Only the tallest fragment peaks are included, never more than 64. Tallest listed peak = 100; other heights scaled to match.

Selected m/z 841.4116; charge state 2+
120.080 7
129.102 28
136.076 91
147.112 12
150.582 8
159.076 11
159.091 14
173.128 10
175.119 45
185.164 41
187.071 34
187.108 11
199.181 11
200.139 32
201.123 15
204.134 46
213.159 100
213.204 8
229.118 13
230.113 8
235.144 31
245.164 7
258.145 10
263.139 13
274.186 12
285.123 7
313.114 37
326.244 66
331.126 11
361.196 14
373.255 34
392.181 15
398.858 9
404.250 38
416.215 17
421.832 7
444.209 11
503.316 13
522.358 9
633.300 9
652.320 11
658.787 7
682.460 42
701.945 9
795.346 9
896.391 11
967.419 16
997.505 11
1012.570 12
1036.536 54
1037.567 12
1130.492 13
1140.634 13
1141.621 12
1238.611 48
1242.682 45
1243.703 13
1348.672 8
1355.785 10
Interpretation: DASGLSDPYC[Carbamidomethyl]IVSIGK (secure)
Monoisotopic mass: 1680.8029 Da; Error: +3.4 ppm; Backbone bonds with an ion: 8 of 15; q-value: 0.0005
Labelled peaks: 129.102 = y1-H2O | 136.076 = imm Y | 147.112 = y1 | 159.076 = a2 | 187.071 = b2 | 187.108 = y2-NH3 | 204.134 = y2 | 258.145 = int(SGL) | 313.114 = b4-H2O | 331.126 = b4 | 404.250 = y4 | 416.215 = a5 | 444.209 = b5 | 503.316 = y5 | 1036.536 = y9 | 1238.611 = y11
Likely co-fragmented peptide: IVIITQSQDPVIVVR (2+), giving 175.119 = y1 | 213.159 = b2 | 274.186 = y2 | 326.244 = b3 | 373.255 = y3 | 682.460 = y6 | 1140.634 = y10

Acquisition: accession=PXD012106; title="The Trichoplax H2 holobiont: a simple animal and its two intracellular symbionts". In terms of species, the sample is from Trichoplax sp. H2. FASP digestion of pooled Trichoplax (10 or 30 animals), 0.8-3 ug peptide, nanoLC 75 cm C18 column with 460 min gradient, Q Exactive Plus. The sample: material: whole animals. Protein cleavage by trypsin. Ions fragmented via HCD.